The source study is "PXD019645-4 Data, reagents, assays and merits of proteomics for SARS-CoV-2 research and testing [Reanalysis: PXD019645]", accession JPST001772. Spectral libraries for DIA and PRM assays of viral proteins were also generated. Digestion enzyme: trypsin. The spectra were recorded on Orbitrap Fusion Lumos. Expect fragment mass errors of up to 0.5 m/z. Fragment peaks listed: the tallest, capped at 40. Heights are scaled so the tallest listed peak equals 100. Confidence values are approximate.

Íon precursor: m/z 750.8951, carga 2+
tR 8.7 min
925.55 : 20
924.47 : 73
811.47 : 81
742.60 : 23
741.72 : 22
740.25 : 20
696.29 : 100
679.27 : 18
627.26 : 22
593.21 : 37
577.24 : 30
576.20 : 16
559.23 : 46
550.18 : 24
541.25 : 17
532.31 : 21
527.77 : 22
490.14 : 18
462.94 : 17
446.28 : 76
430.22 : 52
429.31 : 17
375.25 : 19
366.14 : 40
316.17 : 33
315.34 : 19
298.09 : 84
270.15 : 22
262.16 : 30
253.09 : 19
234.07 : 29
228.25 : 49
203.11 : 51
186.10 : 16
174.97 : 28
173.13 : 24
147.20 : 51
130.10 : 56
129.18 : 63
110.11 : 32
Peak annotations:
147.20: y1
446.28: y4
696.29: y6
811.47: y7
924.47: y8
462.94: y8^2
593.21: y10^2
203.11: b2
316.17: b3
430.22: b4
577.24: b5
129.18: y1-H2O
429.31: y4-NH3
186.10: b2-NH3
298.09: b3-H2O
174.97: a2
559.23: b5-H2O or y5
741.72: precursor-H2O^2
110.11: immonium H
925.55: y8+i
Match: DSINFLDHINGKK - confident
Mods: none | Molecular formula: C66H105N19O21 | Theoretical neutral mass: 1499.7732 Da | Precursor mass error: +1.6 ppm | Share of listed intensity explained: 65% | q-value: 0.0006 | Neutral mass: 1499.776 Da | Stretches of unproven order: D1-S2, H8-I9, N10-K12